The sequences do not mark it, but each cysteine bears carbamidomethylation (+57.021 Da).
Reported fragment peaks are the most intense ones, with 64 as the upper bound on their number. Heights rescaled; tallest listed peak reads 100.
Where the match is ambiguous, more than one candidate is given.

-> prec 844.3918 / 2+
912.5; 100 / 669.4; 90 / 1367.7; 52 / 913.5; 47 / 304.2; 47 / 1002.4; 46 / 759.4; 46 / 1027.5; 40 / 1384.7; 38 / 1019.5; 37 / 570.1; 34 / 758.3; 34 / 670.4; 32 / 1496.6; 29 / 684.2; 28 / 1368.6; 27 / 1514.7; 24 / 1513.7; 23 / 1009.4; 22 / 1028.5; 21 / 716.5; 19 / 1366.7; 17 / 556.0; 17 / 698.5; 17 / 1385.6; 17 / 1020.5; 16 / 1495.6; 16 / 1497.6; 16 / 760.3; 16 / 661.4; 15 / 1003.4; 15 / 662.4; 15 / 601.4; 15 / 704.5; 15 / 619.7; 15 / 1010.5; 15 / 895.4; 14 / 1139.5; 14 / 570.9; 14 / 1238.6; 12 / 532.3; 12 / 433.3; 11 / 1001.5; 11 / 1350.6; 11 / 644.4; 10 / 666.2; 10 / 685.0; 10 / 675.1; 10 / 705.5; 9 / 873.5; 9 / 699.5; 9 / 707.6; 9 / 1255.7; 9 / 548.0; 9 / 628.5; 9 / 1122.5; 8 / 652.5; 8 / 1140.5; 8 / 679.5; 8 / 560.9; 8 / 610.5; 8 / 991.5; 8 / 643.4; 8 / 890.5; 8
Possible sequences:
1) QAGTFRDNEHVEER - very high
Modifications: none; Monoisotopic mass: 1686.7710 Da; Explained intensity: 72%; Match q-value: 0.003; Neutral mass: 1686.769 Da
Assignments: 304.2 (y2+) | 433.3 (y3+) | 532.3 (y4+) | 669.4 (y5+) | 912.5 (y7+) | 1027.5 (y8+) | 716.5 (y11++) | 661.4 (b6+) | 890.5 (b8+) | 1019.5 (b9+) | 1255.7 (b11+) | 628.5 (b11++) | 1384.7 (b12+) | 1513.7 (b13+) | 895.4 (y7-NH3+) | 1009.4 (y8-H2O+) | 643.4 (b6-H2O+) | 644.4 (b6-NH3+) | 758.3 (b7-H2O+) | 759.4 (b7-NH3+) | 873.5 (b8-NH3+) | 1001.5 (b9-H2O+) | 1002.4 (b9-NH3+) | 1139.5 (b10-NH3+) | 1238.6 (b11-NH3+) | 1366.7 (b12-H2O+) | 1495.6 (b13-H2O+) | 1496.6 (b13-NH3+) | 991.5 (a9+) | 670.4 (y5+ M+1) | 760.3 (b7-NH3+ M+1) | 913.5 (y7+ M+1) | 1003.4 (b9-NH3+ M+1) | 1020.5 (b9+ M+1) | 1028.5 (y8+ M+1) | 1140.5 (b10-NH3+ M+1) | 1385.6 (b12+ M+1) | 1497.6 (b13-NH3+ M+1) | 1514.7 (b13+ M+1)

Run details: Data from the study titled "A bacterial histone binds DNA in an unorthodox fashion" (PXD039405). The sample: organism: Bdellovibrio bacteriovorus; material: cells; extract: sucrose gradient top fraction (soluble cytosolic proteins); method: LTQ Orbitrap Velos, CID, 120 min stepped gradient. Proteins were subjected to digestion with trypsin. Ions fragmented via CID. Fragment tolerance: 0.5 m/z.